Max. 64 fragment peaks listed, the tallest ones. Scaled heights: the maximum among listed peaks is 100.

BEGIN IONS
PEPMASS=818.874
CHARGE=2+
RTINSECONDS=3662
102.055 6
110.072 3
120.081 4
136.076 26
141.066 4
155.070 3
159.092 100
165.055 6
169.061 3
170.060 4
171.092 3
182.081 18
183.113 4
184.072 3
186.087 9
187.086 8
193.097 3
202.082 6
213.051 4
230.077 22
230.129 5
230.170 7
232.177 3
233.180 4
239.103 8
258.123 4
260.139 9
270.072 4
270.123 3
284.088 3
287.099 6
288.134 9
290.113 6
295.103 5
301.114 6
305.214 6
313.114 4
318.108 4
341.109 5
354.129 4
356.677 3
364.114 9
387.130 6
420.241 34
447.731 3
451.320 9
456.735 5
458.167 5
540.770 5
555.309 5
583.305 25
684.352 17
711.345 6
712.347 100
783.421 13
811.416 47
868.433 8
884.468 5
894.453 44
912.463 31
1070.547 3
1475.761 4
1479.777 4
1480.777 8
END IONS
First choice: [+304.2071]-DYEVTWANDGY 99%
PTMs: a TMTpro tag on the N-terminus
Chemical formula: C68[13C]7H102N14[15N]2O25
Matched intensity: 76%
Cleavages seen: 8 of 10
Source protein: 14 kDa phosphohistidine phosphatase (PHPT1, Q9NRX4)
Organism: Homo sapiens
Neutral mass: 1635.733 Da
Residues whose order the peaks leave open: W6-N8
Peaks accounted for:
mz,ion
159.092,Imm-W
712.347,b3+
811.416,b4+
894.453,b5-H2O+
420.241,b1+
912.463,b5+
136.076,Imm-Y
583.305,b2+
230.077,int ND
182.081,y1+
684.352,a3+
783.421,a4+
186.087,int AN
260.139,int TW-CO
288.134,int TW
239.103,y2+
287.099,int NDG
202.082,int ND-CO
305.214,whole tag
301.114,int AND
102.055,Imm-E
555.309,a2+
884.468,a5+
230.129,int WA-CO
354.129,y3+
258.123,int WA
270.123,int TW-H2O

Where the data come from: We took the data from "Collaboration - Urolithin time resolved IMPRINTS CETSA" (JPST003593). Species: Homo sapiens. Sample conditions: strain: HEK293; material: cells; fraction: 2. Proteins were digested with trypsin. Spectra were recorded on Q Exactive using HCD fragmentation.